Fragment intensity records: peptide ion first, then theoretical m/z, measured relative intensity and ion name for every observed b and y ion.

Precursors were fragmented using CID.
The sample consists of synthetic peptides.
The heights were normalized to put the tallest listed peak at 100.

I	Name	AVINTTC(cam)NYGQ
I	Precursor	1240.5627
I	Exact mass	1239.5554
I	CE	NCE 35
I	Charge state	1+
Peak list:
481.204  4 y4
600.335  3 b6
641.235  13 y5
742.282  17 y6
760.366  9 b7
843.330  7 y7
874.409  17 b8
957.373  24 y8
1037.472  100 b9
1070.457  23 y9
1094.494  19 b10

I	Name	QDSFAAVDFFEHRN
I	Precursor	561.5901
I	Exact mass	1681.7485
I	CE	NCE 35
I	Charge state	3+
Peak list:
213.614  2 y3++
244.093  3 b2
289.162  4 y2
351.670  5 y5++
425.204  30 y6++
426.221  14 y3
482.717  29 y7++
532.251  52 y8++
555.263  8 y4
567.770  21 y9++
603.289  100 y10++
676.823  9 y11++
702.332  15 y5
719.336  4 b7
720.339  44 y12++
775.855  3 b13++
777.852  4 y13++
834.363  5 b8
849.400  4 y6
964.427  8 y7

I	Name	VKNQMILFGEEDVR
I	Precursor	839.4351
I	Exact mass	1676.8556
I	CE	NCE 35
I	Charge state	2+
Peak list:
274.187  36 y2
342.214  3 b3
389.214  4 y3
470.272  4 b4
487.778  6 b8++
518.257  9 y4
601.313  7 b5
645.332  1 b11++
647.299  8 y5
704.321  76 y6
714.397  31 b6
725.853  1 y12++
789.901  21 y13++
827.481  24 b7
851.389  68 y7
964.473  100 y8
974.549  39 b8
1031.571  6 b9
1077.557  61 y9
1160.613  11 b10
1208.598  33 y10
1289.656  6 b11
1336.657  16 y11
1404.683  70 b12
1450.699  43 y12
1503.751  9 b13

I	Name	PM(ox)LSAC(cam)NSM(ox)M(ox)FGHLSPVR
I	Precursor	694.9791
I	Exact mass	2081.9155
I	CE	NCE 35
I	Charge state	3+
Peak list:
245.095  14 b2
354.711  7 y6++
358.180  14 b3
371.240  10 y3
445.212  3 b4
458.272  24 y4
516.249  17 b5
530.274  7 y9++
571.356  24 y5
603.792  7 y10++
647.308  10 y11++
676.279  100 b6
704.329  7 y12++
708.415  3 y6
756.791  21 b13++
765.437  10 y7
784.344  17 y13++
790.322  10 b7
813.333  14 b14++
819.863  24 y14++
856.849  10 b15++
863.379  48 y15++
877.354  7 b8
912.505  10 y8
919.921  69 y16++
954.909  7 b17++
993.439  14 y17++

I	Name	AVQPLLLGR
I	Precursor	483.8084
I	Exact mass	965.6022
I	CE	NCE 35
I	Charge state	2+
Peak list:
171.113  10 b2
232.140  9 y2
299.171  35 b3
345.224  10 y3
398.756  58 y7++
458.309  4 y4
509.308  2 b5
622.392  6 b6
668.445  100 y6
735.476  5 b7
796.504  15 y7

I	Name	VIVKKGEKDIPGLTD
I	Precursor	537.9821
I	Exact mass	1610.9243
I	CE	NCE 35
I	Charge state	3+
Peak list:
213.160  8 b2
235.092  18 y2
312.228  1 b3
441.792  3 b8++
494.253  85 y9++
499.306  14 b9++
502.251  12 y5
555.848  14 b10++
604.374  4 b11++
615.335  3 y6
625.440  3 b6
632.885  12 b12++
650.859  2 y12++
689.427  100 b13++
700.393  23 y13++
739.951  69 b14++
756.935  3 y14++

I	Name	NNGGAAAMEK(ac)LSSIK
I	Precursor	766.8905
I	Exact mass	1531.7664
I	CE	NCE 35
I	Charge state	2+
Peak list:
229.093  4 b2
260.197  6 y2
286.115  5 b3
343.136  3 b4
347.229  38 y3
414.173  8 b5
434.261  51 y4
485.210  7 b6
489.270  3 y8++
493.722  2 b10++
524.789  2 y9++
547.345  26 y5
550.264  4 b11++
556.247  8 b7
560.308  3 y10++
593.780  3 b12++
595.826  3 y11++
624.337  2 y12++
637.296  13 b13++
652.848  15 y13++
687.288  7 b8
693.838  4 b14++
709.869  53 y14++
717.451  27 y6
816.331  6 b9
846.493  49 y7
977.534  96 y8
986.436  11 b10
1048.571  100 y9
1099.520  29 b11
1119.608  80 y10
1186.552  32 b12
1190.645  16 y11
1247.666  22 y12
1273.584  8 b13
1304.688  28 y13
1386.668  10 b14

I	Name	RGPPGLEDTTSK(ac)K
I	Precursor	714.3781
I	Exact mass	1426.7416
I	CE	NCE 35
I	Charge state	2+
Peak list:
311.183  1 b3
317.218  19 y2
354.195  1 b7++
404.250  18 y3
411.709  20 b8++
462.233  1 b9++
465.257  3 b5
505.298  7 y4
512.757  2 b10++
578.341  8 b6
606.346  71 y5
607.817  2 y11++
636.328  2 y12++
641.325  4 b12++
707.383  19 b7
721.373  6 y6
822.410  100 b8
850.415  6 y7
923.458  14 b9
963.499  2 y8
1020.521  1 y9
1024.506  29 b10
1111.538  31 b11
1117.573  2 y10
1214.626  7 y11
1271.648  7 y12
1281.643  42 b12

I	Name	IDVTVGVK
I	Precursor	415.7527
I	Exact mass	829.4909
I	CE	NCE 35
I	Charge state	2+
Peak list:
147.113  2 y1
201.639  15 y4++
229.118  42 b2
301.697  1 y6++
303.203  5 y3
328.187  7 b3
402.271  6 y4
429.234  1 b4
503.319  27 y5
528.303  1 b5
602.387  100 y6
684.393  2 b7
717.414  34 y7

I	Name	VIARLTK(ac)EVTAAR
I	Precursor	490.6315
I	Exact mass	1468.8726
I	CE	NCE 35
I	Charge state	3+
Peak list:
175.119  1 y1
213.160  8 b2
246.156  4 y2
259.158  2 y5++
284.197  1 b3
317.193  16 y3
327.719  2 b6++
408.732  2 y7++
412.771  15 b7++
418.241  59 y4
440.298  2 b4
459.256  4 y8++
477.293  39 b8++
517.309  19 y5
526.827  50 b9++
553.382  1 b5
577.351  23 b10++
593.849  1 y10++
612.869  7 b11++
629.367  100 y11++
646.352  22 y6
648.388  2 b12++
654.430  3 b6
685.909  6 y12++
816.457  2 y7
824.535  3 b7
953.578  10 b8

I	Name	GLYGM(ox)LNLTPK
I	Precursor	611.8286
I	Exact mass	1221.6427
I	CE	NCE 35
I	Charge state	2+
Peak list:
244.166  25 y2
334.176  4 b3
345.213  48 y3
391.198  2 b4
416.733  1 y7++
458.297  4 y4
526.776  100 y9++
538.233  4 b5
572.340  13 y5
583.318  3 y10++
651.317  6 b6
685.424  9 y6
765.360  3 b7
832.460  7 y7
878.444  31 b8
889.481  28 y8
979.492  25 b9
1052.544  9 y9

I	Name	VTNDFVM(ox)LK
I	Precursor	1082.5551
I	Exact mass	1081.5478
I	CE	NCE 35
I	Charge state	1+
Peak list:
315.166  1 b3
407.232  47 y3
430.193  6 b4
506.301  29 y4
577.262  29 b5
653.369  100 y5
676.330  32 b6
768.396  17 y6
823.365  20 b7
882.439  25 y7
936.450  25 b8
983.487  12 y8

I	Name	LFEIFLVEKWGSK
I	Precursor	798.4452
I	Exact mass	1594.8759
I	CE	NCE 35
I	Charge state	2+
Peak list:
234.145  2 y2
261.160  22 b2
291.166  4 y3
367.695  2 y6++
390.202  41 b3
417.229  4 y7++
473.771  4 y8++
477.246  33 y4
503.286  16 b4
547.306  10 y9++
560.326  2 b9++
603.848  23 y10++
605.341  70 y5
650.355  36 b5
668.369  32 y11++
681.876  7 b11++
725.392  15 b12++
734.383  99 y6
741.903  32 y12++
763.439  32 b6
833.452  61 y7
862.507  23 b7
946.536  69 y8
991.550  16 b8
1093.604  100 y9
1119.645  5 b9
1206.688  29 y10
1305.724  10 b10
1335.731  26 y11
1362.746  5 b11
1449.778  6 b12